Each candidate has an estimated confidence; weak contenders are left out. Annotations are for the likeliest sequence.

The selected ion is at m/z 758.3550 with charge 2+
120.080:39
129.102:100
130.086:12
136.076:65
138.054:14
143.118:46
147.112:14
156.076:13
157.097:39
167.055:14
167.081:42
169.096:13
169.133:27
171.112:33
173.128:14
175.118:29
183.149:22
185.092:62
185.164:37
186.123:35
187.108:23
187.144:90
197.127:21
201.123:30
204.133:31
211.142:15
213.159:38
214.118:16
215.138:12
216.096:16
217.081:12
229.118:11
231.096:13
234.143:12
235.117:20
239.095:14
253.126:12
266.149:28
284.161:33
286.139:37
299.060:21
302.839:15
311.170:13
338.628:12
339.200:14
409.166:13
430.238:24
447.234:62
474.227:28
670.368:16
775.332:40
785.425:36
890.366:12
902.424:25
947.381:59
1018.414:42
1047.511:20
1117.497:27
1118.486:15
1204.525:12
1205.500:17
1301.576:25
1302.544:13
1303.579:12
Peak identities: 187.144 -> a2 | 197.127 -> b2-18 | 215.138 -> b2 | 231.096 -> y2 | 266.149 -> internal PSV-18 | 284.161 -> internal PSV | 474.227 -> y4 | 775.332 -> y6 | 890.366 -> y7 | 947.381 -> y8 | 1018.414 -> y9 | 1117.497 -> y10 | 1204.525 -> y11 | 1301.576 -> y12
Leading candidate: TIPSVAGDWDRSPD
Estimated probability: 99%
Other candidates: n/a
Modified residues: none
Formula: C65H98N18O24
Calculated monoisotopic mass: 1514.7001 Da
Intensity explained: 26%
Backbone bonds with an ion: 9 of 13
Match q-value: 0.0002
Observed mass: 1514.695 Da
Specificity: one end was not made by the enzyme
Order not fixed by the main ion series: T1-I2, W9-D10, R11-S12, P13-D14

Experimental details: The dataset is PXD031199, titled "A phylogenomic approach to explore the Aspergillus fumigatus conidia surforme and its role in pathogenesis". Sample conditions: material: conidial surface peptides (trypsin shaving); medium: potato dextrose agar. Proteolysis: trypsin. The instrument was Q Exactive HF.